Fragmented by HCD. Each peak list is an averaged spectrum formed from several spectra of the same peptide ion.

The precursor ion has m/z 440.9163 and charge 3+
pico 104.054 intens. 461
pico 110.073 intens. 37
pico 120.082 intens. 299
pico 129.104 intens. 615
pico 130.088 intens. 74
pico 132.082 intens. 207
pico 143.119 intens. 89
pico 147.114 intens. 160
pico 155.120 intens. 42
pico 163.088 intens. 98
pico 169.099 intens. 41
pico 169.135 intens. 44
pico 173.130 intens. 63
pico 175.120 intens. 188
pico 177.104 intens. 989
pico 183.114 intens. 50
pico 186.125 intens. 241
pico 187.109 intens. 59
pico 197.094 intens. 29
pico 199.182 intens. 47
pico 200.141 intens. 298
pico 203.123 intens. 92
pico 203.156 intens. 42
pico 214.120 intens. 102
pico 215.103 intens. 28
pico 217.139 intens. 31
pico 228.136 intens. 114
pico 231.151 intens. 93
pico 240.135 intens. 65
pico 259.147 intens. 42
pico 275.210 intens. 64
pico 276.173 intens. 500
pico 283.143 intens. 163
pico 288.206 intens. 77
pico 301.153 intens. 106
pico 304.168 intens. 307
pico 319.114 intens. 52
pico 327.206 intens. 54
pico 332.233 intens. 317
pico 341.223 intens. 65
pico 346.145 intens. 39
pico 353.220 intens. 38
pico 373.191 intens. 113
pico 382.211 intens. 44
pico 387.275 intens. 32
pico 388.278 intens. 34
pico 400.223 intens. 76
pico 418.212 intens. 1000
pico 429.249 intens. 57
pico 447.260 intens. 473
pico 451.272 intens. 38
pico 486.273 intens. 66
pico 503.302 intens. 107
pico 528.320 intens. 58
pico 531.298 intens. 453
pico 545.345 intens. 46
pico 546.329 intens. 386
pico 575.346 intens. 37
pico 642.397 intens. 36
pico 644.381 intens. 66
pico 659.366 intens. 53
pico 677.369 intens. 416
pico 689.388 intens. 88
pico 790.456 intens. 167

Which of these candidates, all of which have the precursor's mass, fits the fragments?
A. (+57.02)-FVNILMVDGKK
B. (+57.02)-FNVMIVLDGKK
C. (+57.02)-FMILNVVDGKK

A - (+57.02)-FVNILMVDGKK.

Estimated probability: 0.99
Matched peaks:
| m/z | ion |
|---|---|
| 418.212 | b3+ |
| 177.104 | a1+ |
| 129.104 | y1-H2O+ |
| 276.173 | a2+ |
| 447.260 | y4+ |
| 104.054 | imm M |
| 531.298 | b4+ |
| 677.369 | y6+ |
| 546.329 | y5+ |
| 332.233 | y3+ |
| 304.168 | b2+ |
| 120.082 | imm F |
| 200.141 | int(NI-CO) |
| 186.125 | int(GK) |
| 790.456 | y7+ |
| 147.114 | y1+ |
| 228.136 | int(NI) |
| 503.302 | a4+ |
| 301.153 | int(DGK) |
| 214.120 | int(VN) |
| 400.223 | int(VDGK) |
| 130.088 | y1-NH3+ |
| 644.381 | b5+ |
| 341.223 | int(NIL) |
| 275.210 | y2+ |
| 187.109 | int(VD-CO) |
| 528.320 | y5-H2O+ |
| 429.249 | y4-H2O+ |
| 327.206 | int(VNI) |
| 659.366 | y6-H2O+ |
| 346.145 | int(MVD) |
| 215.103 | int(VD) |